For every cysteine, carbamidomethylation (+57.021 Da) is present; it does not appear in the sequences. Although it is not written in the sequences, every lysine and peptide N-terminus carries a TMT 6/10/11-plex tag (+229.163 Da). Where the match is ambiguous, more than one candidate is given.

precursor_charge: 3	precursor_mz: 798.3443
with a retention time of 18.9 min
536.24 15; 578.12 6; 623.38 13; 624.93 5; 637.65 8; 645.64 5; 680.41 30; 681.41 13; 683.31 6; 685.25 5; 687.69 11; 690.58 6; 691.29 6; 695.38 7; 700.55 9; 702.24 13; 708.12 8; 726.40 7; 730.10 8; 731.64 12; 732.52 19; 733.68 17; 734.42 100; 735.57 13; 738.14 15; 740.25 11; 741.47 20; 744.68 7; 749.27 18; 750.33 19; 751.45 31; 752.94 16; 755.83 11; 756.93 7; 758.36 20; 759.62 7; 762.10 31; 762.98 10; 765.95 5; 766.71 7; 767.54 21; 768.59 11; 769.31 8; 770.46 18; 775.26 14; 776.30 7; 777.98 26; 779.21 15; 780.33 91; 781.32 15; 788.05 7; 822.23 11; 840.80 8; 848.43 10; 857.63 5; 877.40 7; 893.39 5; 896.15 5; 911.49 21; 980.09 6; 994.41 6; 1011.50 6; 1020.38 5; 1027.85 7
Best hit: PNCSCATGGSCTCAGSCK (high, 90%)
PTMs: only the fixed ones | Molecular formula: C85[13C]8H155N27[15N]2O34S5 | Share of listed intensity explained: 29% | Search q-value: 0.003 | Protein match: Metallothionein-1E (MT1E, P04732) | Location: 3-20 | Taxon: Homo sapiens | Observed mass: 2392.011 Da | Peptide ends: one end was not made by the enzyme
Assigned peaks: 734.42 (y5-NH3) | 751.45 (y5) | 680.41 (y4) | 911.49 (y6) | 738.14 (y12²⁺) | 536.24 (y2) | 735.57 (y5-NH3 isotope) | 681.41 (y4 isotope) | 623.38 (y3) | 848.43 (b5) | 691.29 (b11²⁺)

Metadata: The biological source of the sample is Homo sapiens. Sample conditions: fraction: 17. Peptides were produced with trypsin as the protease. Instrument: Orbitrap Fusion Lumos, CID. Fragments were measured at unit resolution, so match them within 0.5 m/z.